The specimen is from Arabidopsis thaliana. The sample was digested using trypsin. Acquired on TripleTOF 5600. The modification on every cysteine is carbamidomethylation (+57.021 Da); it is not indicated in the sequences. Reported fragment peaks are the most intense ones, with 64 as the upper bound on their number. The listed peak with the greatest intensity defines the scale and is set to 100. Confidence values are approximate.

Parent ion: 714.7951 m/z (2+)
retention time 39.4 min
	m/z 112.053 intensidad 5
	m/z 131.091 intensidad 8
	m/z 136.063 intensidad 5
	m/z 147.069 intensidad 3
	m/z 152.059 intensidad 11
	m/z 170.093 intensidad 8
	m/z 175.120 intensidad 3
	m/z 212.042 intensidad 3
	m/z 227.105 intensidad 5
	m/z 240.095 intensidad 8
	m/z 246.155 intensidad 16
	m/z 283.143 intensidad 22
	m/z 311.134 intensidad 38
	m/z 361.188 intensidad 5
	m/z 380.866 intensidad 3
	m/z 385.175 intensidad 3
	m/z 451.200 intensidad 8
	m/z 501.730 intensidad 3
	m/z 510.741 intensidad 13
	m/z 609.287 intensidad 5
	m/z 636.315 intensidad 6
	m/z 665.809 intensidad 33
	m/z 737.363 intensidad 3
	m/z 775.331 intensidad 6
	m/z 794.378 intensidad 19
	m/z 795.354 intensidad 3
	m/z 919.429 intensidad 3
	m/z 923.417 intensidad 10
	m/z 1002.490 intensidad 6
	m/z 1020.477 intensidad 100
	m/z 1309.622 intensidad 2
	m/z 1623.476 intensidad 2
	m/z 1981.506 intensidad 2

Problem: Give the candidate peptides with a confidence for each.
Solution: [+42.0106]-AGS[+79.9663]APEGTQFDAR
Confidence: 0.99

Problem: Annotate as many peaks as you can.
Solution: y9 = 1020.477, b4-H3PO4 = 311.134, precursor-H3PO4++ = 665.809, y7 = 794.378, y2 = 246.155, y9++ = 510.741, y8 = 923.417, b3-H3PO4 = 240.095, y5 = 636.315, int(PE) = 227.105, y3 = 361.188, y12-H3PO4++ = 609.287, y1 = 175.120, int(PEGT) = 385.175, y9-H2O++ = 501.730, y6 = 737.363

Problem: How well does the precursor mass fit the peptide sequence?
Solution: By calculation the m/z is 714.7932, which means an error of +2.7 ppm.

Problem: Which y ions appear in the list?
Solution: y1, y2, y3, y5, y6, y7, y8 and y9.

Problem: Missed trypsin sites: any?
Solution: There are none.

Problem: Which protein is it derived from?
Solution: Eukaryotic initiation factor 4A-1 (EIF4A1, P41376), residues 2 to 14 (shared; other genes: 2).